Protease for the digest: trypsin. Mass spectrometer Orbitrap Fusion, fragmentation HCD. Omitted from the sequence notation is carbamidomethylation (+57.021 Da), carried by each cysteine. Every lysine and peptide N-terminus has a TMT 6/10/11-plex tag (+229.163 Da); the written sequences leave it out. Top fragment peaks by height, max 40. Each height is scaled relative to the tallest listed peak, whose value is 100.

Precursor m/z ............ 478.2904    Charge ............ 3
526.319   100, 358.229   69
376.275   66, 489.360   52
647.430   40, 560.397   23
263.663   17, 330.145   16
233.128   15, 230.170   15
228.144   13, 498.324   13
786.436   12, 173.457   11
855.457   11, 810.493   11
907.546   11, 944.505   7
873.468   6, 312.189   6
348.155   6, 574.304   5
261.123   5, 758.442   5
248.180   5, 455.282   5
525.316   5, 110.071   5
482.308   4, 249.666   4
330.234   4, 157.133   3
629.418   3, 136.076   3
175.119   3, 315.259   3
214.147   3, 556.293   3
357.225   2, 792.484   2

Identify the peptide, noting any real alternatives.
QPAPYSAIK [0.99]

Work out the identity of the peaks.
- 526.319: b3
- 358.229: b1
- 376.275: y1
- 489.360: y2
- 647.430: y4
- 560.397: y3
- 330.145: internal-PYS-H2O
- 233.128: internal-PY-CO
- 230.170: cleaved tag
- 498.324: a3
- 786.436: b5
- 855.457: b6-H2O
- 810.493: y5
- 907.546: y6
- 944.505: b7
- 873.468: b6
- 348.155: internal-PYS
- 261.123: internal-PY
- 758.442: a5
- 455.282: b2
- 330.234: a1
- 629.418: y4-H2O
- 136.076: Imm-Y
- 792.484: y5-H2O

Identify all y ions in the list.
y1, y2, y3, y4, y5 and y6.

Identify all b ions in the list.
b1, b2, b3, b5, b6 and b7.

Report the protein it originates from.
Glyceraldehyde-3-phosphate dehydrogenase, testis-specific (GAPDHS, O14556), residues 323 to 331.

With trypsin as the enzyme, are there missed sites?
It has none.